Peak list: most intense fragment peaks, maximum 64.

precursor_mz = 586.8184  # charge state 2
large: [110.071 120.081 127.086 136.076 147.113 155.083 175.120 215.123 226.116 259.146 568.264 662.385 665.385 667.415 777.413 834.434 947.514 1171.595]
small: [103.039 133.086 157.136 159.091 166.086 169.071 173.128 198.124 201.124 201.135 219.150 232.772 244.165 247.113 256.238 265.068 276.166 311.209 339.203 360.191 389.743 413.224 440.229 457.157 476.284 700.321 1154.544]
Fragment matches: y1 +R at 175.12; y2 +T at 276.17; y4 +SI at 476.28; y6 +SV at 662.39; y7 +D at 777.41; y8 +G at 834.43; y9 +L at 947.51; b2 +[Delta:H(2)C(2)]-AG at 155.08; b3 +A at 226.12; b4 +L at 339.20; a2 at 127.09; a3 at 198.12; a4 at 311.21; int SI-CO at 173.13; int SI at 201.12
Potential peptides:
1. [Delta:H(2)C(2)]-AGALGDSVSITR: fairly high
Modifications: an acetaldehyde adduct on the N-terminus
Theoretical neutral mass: 1171.6197 Da
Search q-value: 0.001
Source protein: Large ribosomal subunit protein eL22y (RPL22C, Q9FE58)
Residues: 50-61
Taxon: Arabidopsis thaliana
Measured neutral mass: 1171.622 Da
Order not fixed by the main ion series: A1-G2, S7-V8, S9-I10

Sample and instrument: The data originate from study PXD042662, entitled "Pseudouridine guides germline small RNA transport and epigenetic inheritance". Species: Arabidopsis thaliana. Digestion: trypsin. Tandem mass spectra were obtained on Orbitrap Exploris 480.